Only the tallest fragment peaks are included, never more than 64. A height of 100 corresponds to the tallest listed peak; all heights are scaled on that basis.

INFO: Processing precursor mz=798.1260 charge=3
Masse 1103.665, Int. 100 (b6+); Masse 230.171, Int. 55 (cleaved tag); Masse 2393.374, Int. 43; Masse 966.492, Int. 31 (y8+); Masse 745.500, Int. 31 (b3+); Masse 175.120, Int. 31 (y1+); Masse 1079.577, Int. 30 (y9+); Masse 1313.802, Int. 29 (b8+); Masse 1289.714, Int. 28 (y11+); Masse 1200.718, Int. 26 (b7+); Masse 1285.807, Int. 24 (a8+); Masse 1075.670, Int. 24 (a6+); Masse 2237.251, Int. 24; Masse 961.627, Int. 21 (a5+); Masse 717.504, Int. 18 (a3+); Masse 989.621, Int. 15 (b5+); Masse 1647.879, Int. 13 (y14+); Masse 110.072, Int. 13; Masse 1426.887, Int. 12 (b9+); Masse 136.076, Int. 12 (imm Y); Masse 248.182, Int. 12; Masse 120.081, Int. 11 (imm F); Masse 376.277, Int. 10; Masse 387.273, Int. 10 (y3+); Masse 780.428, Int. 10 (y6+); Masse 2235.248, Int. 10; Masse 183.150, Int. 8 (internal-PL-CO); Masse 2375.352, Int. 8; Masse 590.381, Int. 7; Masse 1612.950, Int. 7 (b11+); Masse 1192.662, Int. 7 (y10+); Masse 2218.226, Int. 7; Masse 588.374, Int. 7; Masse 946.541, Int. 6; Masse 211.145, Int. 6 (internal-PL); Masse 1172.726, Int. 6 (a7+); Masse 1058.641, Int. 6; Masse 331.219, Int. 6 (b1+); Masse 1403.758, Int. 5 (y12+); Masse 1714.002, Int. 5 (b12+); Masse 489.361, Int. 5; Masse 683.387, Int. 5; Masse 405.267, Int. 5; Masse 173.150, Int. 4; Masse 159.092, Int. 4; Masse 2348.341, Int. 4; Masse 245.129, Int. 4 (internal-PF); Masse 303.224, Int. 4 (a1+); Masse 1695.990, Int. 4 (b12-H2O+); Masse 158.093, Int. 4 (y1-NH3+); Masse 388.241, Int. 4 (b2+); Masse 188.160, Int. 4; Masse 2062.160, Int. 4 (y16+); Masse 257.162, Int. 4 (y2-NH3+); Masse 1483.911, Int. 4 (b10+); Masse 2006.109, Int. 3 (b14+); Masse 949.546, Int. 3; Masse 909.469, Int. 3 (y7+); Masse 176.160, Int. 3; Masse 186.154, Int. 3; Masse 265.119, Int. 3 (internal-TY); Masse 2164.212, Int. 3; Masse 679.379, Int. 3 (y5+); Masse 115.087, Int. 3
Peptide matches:
1. [TMT6plex]-TGK[TMT6plex]PFNPLLGETYELVR (0.99)
Elemental formula: C105[13C]8H180N24[15N]2O30
Calculated monoisotopic mass: 2391.3568 Da
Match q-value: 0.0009
Source protein: Oxysterol-binding protein-related protein 1 (OSBPL1A, Q9BXW6)
Order not shown by the fragments: P4-F5, Y13-E14, L15-V16

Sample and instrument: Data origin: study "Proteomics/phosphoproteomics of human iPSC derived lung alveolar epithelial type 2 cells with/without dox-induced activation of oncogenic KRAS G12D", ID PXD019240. Derived from Homo sapiens. enzyme=trypsin. Tandem mass spectra were obtained on Q Exactive HF-X. Where isotope peaks gave a fragment's charge, it was converted to its singly charged m/z.